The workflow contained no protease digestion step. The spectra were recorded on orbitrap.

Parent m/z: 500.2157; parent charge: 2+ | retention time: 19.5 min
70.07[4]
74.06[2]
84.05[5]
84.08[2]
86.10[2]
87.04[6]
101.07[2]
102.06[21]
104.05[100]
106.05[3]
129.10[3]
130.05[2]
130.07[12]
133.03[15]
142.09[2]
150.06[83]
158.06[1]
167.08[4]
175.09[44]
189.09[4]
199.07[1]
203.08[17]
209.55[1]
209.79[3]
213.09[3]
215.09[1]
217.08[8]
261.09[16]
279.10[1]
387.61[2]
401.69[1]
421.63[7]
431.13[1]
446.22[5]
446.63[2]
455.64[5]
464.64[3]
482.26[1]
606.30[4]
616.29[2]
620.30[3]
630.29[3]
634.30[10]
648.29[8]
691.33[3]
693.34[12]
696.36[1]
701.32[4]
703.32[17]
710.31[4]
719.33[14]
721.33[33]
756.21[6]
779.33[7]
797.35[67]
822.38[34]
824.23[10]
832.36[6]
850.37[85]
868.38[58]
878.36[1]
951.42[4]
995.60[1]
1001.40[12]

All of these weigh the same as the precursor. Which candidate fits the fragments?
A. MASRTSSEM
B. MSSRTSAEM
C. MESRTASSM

Which one? A, MASRTSSEM. b and y ions matched in the spectrum: 10 for A, 5 for B and 4 for C.

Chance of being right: 99%
Fragment ions:
ion	m/z
y1	150.06
y2	279.10
y6	710.31
y7	797.35
y8	868.38
b2	203.08
b4	446.22
b6	634.30
b7	721.33
b8	850.37
y2-H2O	261.09
y7-H2O	779.33
b6-H2O	616.29
b7-H2O	703.32
b8-H2O	832.36
a2	175.09
a6	606.30
a7	693.34
a8	822.38
internal TS	189.09
internal SE-H2O	199.07
internal SE	217.08
imm T	74.06
imm E-H2O	84.05
imm E	102.06
imm M	104.05